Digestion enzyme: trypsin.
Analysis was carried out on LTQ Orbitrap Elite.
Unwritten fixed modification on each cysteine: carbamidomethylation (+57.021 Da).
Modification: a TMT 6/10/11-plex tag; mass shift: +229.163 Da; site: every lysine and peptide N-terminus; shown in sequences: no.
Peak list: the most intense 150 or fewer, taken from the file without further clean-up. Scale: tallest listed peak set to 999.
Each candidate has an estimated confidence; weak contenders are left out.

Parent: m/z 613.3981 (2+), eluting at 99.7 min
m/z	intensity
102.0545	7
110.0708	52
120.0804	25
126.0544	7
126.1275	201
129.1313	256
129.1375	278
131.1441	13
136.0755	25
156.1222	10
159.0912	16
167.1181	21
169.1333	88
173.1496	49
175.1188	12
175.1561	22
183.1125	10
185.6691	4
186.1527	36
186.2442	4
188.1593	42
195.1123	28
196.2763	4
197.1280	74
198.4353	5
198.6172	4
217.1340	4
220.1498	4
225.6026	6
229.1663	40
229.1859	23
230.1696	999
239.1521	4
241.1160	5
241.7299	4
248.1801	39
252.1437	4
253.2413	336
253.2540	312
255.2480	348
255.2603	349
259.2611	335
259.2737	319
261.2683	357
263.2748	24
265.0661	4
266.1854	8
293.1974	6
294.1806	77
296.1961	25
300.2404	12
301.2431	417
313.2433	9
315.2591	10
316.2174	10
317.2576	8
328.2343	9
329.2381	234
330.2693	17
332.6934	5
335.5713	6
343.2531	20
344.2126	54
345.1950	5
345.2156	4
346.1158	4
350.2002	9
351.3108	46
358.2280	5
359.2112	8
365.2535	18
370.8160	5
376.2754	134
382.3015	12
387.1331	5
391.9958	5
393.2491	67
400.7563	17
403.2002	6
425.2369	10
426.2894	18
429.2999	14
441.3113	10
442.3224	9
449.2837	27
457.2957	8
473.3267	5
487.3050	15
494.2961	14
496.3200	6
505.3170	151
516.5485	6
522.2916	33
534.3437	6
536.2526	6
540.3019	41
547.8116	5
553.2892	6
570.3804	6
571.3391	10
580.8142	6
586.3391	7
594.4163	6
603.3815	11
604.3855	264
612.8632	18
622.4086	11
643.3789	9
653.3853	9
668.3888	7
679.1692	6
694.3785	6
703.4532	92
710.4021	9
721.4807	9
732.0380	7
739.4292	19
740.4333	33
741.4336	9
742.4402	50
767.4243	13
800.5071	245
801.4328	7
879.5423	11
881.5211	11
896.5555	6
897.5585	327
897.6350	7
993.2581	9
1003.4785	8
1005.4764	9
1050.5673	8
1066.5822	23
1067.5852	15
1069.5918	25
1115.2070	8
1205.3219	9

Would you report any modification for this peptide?
The answer is no.

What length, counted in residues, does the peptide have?
Residues: 7.

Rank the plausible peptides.
VPPVVEK
Assignment confidence: 0.99

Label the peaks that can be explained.
y1 (376.2754), y2 (505.3170), y3 (604.3855), y4 (703.4532), y5 (800.5071), y5^2+ (400.7563), y6 (897.5585), y6^2+ (449.2837), b1 (329.2381), b2 (426.2894), b4 (622.4086), b5 (721.4807), y2-18 (487.3050), y6-18 (879.5423), a1 (301.2431), a4 (594.4163), internal PPV (294.1806), internal PVV (296.1961), internal PPVV (393.2491), internal PVVE (425.2369), internal PPVVE (522.2916), immonium E (102.0545), cleaved tag (230.1696), reporter ion (126.1275), reporter ion (129.1313), reporter ion (129.1375), reporter ion (131.1441)

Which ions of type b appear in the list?
b1, b2, b4 and b5.